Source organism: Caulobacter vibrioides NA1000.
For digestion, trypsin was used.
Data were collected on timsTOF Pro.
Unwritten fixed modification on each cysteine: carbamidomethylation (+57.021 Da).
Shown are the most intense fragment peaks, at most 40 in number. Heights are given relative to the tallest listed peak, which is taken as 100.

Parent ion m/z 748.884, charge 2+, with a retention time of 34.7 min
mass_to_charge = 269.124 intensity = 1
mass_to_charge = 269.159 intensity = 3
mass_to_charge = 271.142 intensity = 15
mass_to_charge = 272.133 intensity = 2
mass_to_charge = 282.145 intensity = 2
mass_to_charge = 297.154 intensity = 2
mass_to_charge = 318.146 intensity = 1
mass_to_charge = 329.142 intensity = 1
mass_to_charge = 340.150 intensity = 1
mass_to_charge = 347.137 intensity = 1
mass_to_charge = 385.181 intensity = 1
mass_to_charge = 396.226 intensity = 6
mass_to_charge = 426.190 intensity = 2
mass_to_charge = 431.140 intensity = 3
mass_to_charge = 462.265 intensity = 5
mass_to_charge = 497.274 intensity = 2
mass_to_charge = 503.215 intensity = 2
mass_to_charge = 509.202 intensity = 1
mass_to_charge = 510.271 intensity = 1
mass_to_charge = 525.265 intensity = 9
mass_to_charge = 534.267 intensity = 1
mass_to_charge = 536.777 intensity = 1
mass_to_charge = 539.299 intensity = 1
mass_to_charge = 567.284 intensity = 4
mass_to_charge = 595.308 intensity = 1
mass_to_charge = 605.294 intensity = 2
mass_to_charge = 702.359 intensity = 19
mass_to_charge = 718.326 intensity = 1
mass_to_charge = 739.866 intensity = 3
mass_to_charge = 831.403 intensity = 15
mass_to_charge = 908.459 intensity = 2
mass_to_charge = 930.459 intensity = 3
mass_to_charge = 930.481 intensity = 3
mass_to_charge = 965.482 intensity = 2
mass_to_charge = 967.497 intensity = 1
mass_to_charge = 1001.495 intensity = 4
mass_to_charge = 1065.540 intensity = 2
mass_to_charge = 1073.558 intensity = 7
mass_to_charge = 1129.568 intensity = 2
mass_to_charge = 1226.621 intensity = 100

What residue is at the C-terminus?
Arginine (R).

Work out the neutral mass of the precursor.
1495.753 Da; that is (m/z − 1.00728) times 2.

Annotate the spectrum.
y12	1226.621
y6	702.359
b3	271.142
y7	831.403
internal PGAAVE	525.265
internal PGAAV	396.226
b7	567.284
y9	1001.495
precursor-H2O(2+)	739.866
y8	930.481
y11	1129.568
internal PGAA	297.154
y2-H2O	272.133
y12-NH3(2+)	605.294
y10(2+)	536.777
y4	534.267

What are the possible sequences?
NGVPGAAVEPALMDR, high, 99%
Looks chimeric with: GDEEVGPYWSVTR/2 at m/z 747.85, with b4 431.140, y4 462.265, y7 908.459, y8 965.482